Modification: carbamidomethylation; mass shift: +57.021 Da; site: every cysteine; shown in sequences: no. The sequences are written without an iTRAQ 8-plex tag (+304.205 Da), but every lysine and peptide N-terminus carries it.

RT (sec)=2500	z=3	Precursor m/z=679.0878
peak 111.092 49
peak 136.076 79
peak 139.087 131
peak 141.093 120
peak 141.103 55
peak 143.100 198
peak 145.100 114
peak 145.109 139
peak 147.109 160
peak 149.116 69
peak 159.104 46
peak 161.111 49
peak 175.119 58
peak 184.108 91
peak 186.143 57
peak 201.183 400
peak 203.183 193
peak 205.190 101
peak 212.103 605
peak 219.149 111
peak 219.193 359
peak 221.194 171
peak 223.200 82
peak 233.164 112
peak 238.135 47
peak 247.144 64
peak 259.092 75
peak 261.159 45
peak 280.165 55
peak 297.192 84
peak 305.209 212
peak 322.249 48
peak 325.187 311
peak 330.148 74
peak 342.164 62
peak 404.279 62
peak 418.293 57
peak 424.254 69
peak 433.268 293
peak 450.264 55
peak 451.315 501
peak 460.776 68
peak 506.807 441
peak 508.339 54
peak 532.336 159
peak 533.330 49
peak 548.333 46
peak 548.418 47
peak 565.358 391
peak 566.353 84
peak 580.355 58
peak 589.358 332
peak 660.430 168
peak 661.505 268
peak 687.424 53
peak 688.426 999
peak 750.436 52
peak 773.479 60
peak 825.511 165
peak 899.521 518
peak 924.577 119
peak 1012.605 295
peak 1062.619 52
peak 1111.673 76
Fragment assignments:
whole tag 305.209
int. PNL 325.187
int. VPNL 424.254
b1 433.268
y1 451.315
b2 532.336
y2-NH3 548.333
y2 565.358
b3 589.358
y3-H2O 660.430
b4 688.426
y4 825.511
b6 899.521
y5 924.577
b7 1012.605
b8 1111.673
Rank 1: QVGVPNLVVFLNK 99%
Calculated mass: 2034.2451 Da | Error: -1.7 ppm | Intensity explained: 46% | Bonds covered: 10 of 12 | Protein match: Elongation factor Tu (tuf, B0JSE0) | Residues: 125-137 | Organism: Microcystis aeruginosa | Order not fixed by the main ion series: P5-N6, F10-L11

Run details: The material is from Microcystis aeruginosa. Recorded for this sample: strain: FACHB-905; material: cells; medium: BG-11 with varied phosphorus; time: 7 days; mixed conditions: phosphorus 5.4 mg/L (2 replicates), 0.054 mg/L (3 replicates), 0 mg/L (3 replicates); fraction: SCX fraction 5. Digest: trypsin. Spectra from Q Exactive HF, fragmentation method HCD.